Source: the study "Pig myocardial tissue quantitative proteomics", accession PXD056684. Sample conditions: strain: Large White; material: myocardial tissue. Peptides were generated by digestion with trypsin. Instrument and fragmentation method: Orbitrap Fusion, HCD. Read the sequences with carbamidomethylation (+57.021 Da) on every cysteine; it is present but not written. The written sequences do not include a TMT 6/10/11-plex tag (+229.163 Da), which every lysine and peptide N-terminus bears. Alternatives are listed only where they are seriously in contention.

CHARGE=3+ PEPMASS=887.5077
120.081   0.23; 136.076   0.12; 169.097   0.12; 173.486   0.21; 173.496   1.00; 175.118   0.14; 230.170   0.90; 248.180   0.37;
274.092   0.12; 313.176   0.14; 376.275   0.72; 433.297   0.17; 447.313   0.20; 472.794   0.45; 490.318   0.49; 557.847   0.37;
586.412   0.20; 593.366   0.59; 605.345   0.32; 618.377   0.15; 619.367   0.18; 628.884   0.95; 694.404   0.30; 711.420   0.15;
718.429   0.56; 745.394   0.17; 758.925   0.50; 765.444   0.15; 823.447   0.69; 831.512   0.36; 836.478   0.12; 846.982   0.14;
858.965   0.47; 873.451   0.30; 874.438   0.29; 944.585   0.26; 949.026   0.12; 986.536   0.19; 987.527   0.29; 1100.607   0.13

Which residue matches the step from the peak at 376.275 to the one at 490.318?
The gap amounts to 114.043; the matching residue is asparagine (N) at residue mass 114.043.

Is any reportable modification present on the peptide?
No.

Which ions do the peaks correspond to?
{"376.275": "y1 +K", "490.318": "y2 +N", "605.345": "y3 +D", "718.429": "y4 +L", "831.512": "y5 +I", "944.585": "b4", "472.794": "b4++", "557.847": "b6++ +LG", "593.366": "b7++ +A", "628.884": "b8++ +A", "694.404": "b9++ +M", "758.925": "b10++ +E", "823.447": "b11++ +E", "858.965": "b12++ +A", "230.170": "intact tag"}

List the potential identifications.
KIEDLGAAMEEALILDNK [almost certain, 99%]

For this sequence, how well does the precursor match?
Calc. m/z 887.5098, error -2.3 ppm.

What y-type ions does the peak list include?
y1, y2, y3, y4 and y5.

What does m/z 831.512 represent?
Peak m/z 831.512 -> y5: the last 5 residues (ILDNK), charge 1+.

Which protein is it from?
Spectrin alpha chain, non-erythrocytic 1 (SPTAN1, A0A0B8RZ36), residues 2244 to 2261.